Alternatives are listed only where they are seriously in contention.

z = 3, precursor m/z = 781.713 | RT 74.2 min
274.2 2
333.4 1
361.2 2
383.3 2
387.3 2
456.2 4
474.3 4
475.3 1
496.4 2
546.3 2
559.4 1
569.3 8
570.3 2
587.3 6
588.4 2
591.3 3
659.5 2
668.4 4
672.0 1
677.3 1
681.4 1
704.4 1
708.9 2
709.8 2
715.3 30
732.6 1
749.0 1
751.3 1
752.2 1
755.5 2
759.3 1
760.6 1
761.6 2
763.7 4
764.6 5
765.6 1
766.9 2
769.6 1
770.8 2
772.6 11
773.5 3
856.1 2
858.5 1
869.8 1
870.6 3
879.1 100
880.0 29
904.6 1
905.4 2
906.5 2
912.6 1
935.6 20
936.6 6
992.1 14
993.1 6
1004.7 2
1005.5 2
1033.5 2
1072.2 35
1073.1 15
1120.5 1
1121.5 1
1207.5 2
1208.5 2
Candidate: TVC[Carbamidomethyl]LIPTSAHGTNPASAQMAGMK, probability 98%
Modified residues: carbamidomethylation on C3; Molecular formula: C97H163N29O32S3; Cleavages seen: 4 of 22; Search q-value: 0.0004; Observed mass: 2342.117 Da; Order not fixed by the main ion series: T1-V2, P6-K23
Annotated peaks: y18^2 879.1, y19^2 935.6, y20^2 992.1, y21^2 1072.2, y21^3 715.3, b3 361.2, b4 474.3, b5 587.3, b4-18 456.2, b11^2 or b5-18 569.3, b4 isotope 475.3, b5 isotope 588.4

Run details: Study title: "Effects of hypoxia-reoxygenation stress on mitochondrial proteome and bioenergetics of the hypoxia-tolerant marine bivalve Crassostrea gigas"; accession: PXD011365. Organism(s): Magallana gigas. Experimental condition: material: gill mitochondria; extract: phosphoprotein-enriched mitochondrial proteins. The proteins underwent trypsin digestion. Tandem mass spectra were obtained by CID. Expect fragment mass errors of up to 0.5 m/z.